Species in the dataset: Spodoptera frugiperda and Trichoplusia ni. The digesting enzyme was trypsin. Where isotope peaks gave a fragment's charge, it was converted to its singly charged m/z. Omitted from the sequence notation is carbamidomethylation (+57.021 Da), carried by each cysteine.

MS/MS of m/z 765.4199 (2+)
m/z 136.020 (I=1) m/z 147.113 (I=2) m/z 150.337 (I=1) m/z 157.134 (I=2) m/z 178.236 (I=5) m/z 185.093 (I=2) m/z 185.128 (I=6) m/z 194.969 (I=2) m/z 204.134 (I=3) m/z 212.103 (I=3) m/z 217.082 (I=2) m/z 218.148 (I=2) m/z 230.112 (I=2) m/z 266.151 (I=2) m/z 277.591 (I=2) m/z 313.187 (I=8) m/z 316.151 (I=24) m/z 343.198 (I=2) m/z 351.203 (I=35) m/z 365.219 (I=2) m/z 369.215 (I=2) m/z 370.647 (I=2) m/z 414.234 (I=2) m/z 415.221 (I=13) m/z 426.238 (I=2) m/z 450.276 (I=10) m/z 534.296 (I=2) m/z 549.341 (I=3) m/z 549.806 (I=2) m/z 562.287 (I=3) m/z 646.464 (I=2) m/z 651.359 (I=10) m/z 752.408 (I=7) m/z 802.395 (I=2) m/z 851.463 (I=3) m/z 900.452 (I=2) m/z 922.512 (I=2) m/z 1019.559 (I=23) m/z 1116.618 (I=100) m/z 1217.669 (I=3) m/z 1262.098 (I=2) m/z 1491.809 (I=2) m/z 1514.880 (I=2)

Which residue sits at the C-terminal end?
Lysine, written K.

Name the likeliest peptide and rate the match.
{"ALQTPPAVTPQHAAK": "90%"}

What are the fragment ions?
| m/z | ion |
|---|---|
| 147.113 | y1 |
| 157.134 | a2 |
| 185.128 | b2 |
| 212.103 | int. QT-H2O |
| 218.148 | y2 |
| 230.112 | int. QT |
| 266.151 | int. PPA |
| 313.187 | b3 |
| 343.198 | int. LQT |
| 365.219 | int. PPAV |
| 369.215 | int. PAVT |
| 414.234 | b4 |
| 426.238 | y4 |
| 549.806 | y11-H2O^2 |
| 651.359 | y6 |
| 752.408 | y7 |
| 851.463 | y8 |
| 922.512 | y9 |
| 1019.559 | y10 |
| 1116.618 | y11 |
| 1217.669 | y12 |

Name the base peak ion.
m/z 1116.618 is y11: the last 11 residues (PPAVTPQHAAK), charge 1+.

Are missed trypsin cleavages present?
There are none.

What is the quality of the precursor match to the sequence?
The theoretical m/z is 765.4254, which gives an error of -7.1 ppm.

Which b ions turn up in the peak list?
b2, b3 and b4.